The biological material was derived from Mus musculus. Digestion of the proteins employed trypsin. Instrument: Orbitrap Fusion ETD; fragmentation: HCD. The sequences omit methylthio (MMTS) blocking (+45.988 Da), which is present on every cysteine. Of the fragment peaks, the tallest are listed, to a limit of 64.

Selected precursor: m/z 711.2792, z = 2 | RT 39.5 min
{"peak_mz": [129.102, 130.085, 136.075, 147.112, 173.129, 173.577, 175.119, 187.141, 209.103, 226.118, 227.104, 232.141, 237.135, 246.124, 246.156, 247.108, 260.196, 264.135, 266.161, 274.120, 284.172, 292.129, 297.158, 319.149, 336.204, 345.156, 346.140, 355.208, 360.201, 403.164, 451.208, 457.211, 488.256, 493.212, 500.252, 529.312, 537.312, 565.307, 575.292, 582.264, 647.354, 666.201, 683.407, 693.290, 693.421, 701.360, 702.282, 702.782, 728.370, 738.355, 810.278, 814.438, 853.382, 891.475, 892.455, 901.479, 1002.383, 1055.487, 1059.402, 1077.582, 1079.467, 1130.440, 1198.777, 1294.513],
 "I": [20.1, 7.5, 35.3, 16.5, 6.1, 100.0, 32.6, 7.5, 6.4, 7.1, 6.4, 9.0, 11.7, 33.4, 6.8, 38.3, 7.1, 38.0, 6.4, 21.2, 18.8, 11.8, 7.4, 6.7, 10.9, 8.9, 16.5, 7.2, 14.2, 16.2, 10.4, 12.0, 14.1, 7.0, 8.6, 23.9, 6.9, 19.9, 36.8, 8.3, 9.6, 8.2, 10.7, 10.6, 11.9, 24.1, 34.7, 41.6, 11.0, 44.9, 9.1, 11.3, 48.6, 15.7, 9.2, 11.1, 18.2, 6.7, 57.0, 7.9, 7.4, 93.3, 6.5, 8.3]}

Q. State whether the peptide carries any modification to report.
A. No modification to report.

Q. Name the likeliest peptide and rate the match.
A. QYAGCDYSQQGR
Probability: 0.99
Next best: none

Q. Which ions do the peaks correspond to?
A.
136.075  imm(Y)
175.119  y1
232.141  y2
264.135  a2
274.120  b2-H2O
292.129  b2
345.156  b3-H2O
346.140  b3-NH3
360.201  y3
403.164  b4-NH3
488.256  y4
575.292  y5
666.201  b6-H2O
702.282  parent-H2O^2
702.782  parent-H2O^2 isotope
738.355  y6
853.382  y7
1002.383  y8
1059.402  y9
1130.440  y10

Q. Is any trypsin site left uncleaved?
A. Zero missed sites.

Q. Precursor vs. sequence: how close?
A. theoretical_mz=711.2823; error=-4.3 ppm.

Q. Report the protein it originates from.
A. Protein YIPF5 (Yipf5, Q9EQQ2), residues 38 to 49.